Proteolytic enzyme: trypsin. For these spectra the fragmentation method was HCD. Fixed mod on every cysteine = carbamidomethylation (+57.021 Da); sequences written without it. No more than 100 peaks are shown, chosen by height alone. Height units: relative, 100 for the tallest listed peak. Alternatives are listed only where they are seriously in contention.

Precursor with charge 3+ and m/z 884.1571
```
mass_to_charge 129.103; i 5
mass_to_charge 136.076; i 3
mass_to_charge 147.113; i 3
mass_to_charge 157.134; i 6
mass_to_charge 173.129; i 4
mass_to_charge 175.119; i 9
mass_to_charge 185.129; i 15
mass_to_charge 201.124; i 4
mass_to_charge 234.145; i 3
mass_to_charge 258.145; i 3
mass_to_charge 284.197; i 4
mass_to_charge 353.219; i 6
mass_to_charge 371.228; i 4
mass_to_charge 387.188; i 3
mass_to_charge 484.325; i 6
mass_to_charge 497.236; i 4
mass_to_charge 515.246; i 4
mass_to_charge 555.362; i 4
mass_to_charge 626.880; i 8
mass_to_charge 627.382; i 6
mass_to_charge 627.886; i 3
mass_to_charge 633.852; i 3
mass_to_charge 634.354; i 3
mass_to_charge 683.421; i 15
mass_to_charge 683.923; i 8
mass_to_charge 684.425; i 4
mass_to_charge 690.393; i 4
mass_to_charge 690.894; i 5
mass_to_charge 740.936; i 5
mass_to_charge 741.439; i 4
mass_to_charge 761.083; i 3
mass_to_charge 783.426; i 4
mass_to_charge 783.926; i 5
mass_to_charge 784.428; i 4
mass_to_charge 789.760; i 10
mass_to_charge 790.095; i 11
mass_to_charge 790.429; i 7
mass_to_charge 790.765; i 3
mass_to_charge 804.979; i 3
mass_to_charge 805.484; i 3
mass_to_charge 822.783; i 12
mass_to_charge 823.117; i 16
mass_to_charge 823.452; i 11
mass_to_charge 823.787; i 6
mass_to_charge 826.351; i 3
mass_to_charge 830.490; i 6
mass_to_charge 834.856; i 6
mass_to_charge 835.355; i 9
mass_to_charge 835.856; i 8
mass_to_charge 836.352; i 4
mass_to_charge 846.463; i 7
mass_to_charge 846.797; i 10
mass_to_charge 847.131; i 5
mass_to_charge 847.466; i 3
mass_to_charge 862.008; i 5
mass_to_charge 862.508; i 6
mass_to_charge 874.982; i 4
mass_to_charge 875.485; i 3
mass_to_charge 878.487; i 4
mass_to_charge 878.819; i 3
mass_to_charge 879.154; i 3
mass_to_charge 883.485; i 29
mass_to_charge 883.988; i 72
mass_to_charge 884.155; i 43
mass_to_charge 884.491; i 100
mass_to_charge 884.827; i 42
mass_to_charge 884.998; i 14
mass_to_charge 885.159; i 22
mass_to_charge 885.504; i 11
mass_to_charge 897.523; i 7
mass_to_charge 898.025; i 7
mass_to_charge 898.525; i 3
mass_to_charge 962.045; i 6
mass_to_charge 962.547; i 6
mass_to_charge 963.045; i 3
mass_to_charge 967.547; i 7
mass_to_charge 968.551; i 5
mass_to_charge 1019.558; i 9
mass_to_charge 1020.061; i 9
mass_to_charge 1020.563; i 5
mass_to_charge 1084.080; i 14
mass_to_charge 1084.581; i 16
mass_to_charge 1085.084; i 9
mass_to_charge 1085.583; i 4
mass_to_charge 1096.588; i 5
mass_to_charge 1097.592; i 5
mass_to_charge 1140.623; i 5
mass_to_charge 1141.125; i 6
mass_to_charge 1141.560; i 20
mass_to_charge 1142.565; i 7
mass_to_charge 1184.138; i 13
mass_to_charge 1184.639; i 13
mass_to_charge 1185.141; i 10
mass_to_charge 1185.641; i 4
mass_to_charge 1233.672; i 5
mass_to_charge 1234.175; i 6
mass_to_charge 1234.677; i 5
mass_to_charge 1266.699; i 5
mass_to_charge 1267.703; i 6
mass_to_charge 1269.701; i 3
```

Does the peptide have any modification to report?
None.

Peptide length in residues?
A total of 24 residues.

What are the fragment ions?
[(175.119, "y1+"), (626.880, "y11++"), (683.421, "y12++"), (740.936, "y13++"), (804.979, "y14++"), (862.008, "y15++"), (897.523, "y16++"), (962.045, "y17++"), (1019.558, "y18++"), (1084.080, "y19++"), (1184.138, "y21++"), (789.760, "y21+++"), (1233.672, "y22++"), (822.783, "y22+++"), (846.463, "y23+++"), (185.129, "b2+"), (284.197, "b3+"), (371.228, "b4+"), (1140.623, "b21++"), (353.219, "b4-H2O+"), (157.134, "a2+"), (878.487, "p-NH3+++"), (884.155, "p+++"), (136.076, "immonium Y"), (627.382, "y11++ isotope"), (627.886, "y11++ 2nd isotope"), (683.923, "y12++ isotope"), (684.425, "y12++ 2nd isotope"), (741.439, "y13++ isotope"), (790.095, "y21+++ isotope"), (790.429, "y21+++ 2nd isotope"), (790.765, "y21+++ 3rd isotope"), (805.484, "y14++ isotope"), (823.117, "y22+++ isotope"), (823.452, "y22+++ 2nd isotope"), (823.787, "y22+++ 3rd isotope"), (846.797, "y23+++ isotope"), (847.131, "y23+++ 2nd isotope"), (847.466, "y23+++ 3rd isotope"), (862.508, "y15++ isotope"), (878.819, "p-NH3+++ isotope"), (879.154, "p-NH3+++ 2nd isotope"), (884.491, "p+++ isotope"), (884.827, "p+++ 2nd isotope"), (885.159, "p+++ 3rd isotope"), (898.025, "y16++ isotope"), (898.525, "y16++ 2nd isotope"), (962.547, "y17++ isotope"), (963.045, "y17++ 2nd isotope"), (1020.061, "y18++ isotope"), (1020.563, "y18++ 2nd isotope"), (1084.581, "y19++ isotope"), (1085.084, "y19++ 2nd isotope"), (1085.583, "y19++ 3rd isotope"), (1141.125, "b21++ isotope"), (1184.639, "y21++ isotope"), (1185.141, "y21++ 2nd isotope"), (1185.641, "y21++ 3rd isotope"), (1234.175, "y22++ isotope"), (1234.677, "y22++ 2nd isotope")]

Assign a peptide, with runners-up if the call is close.
IAVSIEDEANKDLPPAALLYRPVR
Match confidence: 99%
Looks chimeric with: SLGELGLEHFQAPLVR, 2+, precursor 883.48. Ions: b2+ 201.124, b3+ 258.145, b4+ 387.188, y4+ 484.325, y5+ 555.362, y7+ 830.490, y8+ 967.547, y9+ 1096.588, y11+ 1266.699